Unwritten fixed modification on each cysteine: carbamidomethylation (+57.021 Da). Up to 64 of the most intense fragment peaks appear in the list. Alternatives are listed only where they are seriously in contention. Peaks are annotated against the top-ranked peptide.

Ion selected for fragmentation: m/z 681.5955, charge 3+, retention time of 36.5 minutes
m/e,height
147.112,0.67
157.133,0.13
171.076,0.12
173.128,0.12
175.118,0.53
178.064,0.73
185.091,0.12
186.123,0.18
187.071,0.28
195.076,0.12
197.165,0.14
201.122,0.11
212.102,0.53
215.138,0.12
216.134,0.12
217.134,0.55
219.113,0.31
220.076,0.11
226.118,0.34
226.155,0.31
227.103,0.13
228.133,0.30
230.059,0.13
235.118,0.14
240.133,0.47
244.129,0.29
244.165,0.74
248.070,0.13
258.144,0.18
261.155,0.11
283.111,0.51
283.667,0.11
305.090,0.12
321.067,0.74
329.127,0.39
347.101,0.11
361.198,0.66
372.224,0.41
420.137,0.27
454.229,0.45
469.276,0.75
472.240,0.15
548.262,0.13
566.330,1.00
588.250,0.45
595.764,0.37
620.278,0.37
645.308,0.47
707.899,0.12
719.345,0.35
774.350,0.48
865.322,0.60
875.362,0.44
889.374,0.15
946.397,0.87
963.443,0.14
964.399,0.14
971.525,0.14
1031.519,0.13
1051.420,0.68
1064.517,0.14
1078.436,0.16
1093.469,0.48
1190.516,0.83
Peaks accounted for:
m/z 175.118: y1
m/z 645.308: y5
m/z 774.350: y6
m/z 889.374: y7
m/z 946.397: y8
m/z 1093.469: y9
m/z 1190.516: y10
m/z 595.764: y10^2
m/z 321.067: b2
m/z 420.137: b3
m/z 305.090: internal SCG
m/z 347.101: internal CGE
ID: CCVSCGEPFGDEGFHER
Conf.: very strong
Formula: C83H119N25O30S3
Calculated monoisotopic mass: 2041.7717 Da
Precursor mass error: -3.4 ppm
Explained intensity: 25%
Backbone bonds with an ion: 9 of 16
Source protein: Transforming growth factor beta-1-induced transcript 1 protein (TGFB1I1, O43294)
Species: Homo sapiens
Precursor neutral mass: 2041.765 Da
Residues whose order the peaks leave open: S4-E7, G13-E16

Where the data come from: The origin of the sample is Homo sapiens. Precursors were fragmented using HCD.